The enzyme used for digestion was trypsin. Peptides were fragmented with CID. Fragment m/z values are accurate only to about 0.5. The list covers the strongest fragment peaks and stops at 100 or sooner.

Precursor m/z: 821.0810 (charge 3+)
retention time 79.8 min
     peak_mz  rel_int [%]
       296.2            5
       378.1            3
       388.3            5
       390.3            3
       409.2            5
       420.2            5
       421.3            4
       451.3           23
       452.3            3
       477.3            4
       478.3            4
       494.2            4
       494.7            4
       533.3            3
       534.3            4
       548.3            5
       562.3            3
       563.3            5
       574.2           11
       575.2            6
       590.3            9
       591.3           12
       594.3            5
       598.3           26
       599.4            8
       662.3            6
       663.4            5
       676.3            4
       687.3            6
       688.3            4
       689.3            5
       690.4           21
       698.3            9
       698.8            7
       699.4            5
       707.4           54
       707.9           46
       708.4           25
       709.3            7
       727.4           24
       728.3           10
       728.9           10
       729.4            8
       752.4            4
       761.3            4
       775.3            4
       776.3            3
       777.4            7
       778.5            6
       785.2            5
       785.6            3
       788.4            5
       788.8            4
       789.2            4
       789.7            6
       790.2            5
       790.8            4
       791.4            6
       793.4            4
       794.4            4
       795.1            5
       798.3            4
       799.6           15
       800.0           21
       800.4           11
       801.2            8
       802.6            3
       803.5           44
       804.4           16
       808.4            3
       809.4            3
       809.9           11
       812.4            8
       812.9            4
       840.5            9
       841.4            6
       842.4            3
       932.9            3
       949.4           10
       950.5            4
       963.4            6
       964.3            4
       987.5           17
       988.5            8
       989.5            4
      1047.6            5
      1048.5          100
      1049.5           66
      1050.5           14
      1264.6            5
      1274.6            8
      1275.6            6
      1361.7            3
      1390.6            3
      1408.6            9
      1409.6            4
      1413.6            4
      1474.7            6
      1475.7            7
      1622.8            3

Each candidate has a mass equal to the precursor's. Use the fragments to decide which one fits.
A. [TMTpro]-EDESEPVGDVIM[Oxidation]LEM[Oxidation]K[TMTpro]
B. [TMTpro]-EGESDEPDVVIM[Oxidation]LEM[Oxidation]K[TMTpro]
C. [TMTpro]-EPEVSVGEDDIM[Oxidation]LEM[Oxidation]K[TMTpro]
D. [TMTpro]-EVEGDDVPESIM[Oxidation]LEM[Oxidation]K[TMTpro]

[TMTpro]-EVEGDDVPESIM[Oxidation]LEM[Oxidation]K[TMTpro], candidate D.

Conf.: confident
Fragment matches:
y1 451.3
y1 13C 452.3
y5^2 494.2
b2 533.3
y7^2 594.3
y2 598.3
y2 13C 599.4
b3 662.3
y9-18^2 698.3
y9^2 707.4
y3 727.4
y3 13C 728.3
b11-18^2 728.9
y4 840.5
b6 949.4
b6 13C 950.5
y5 987.5
y5 13C 988.5
b7 1048.5
b7 13C 1049.5
b9 1274.6
b9 13C 1275.6
b10 1361.7
b11 1474.7
b11 13C 1475.7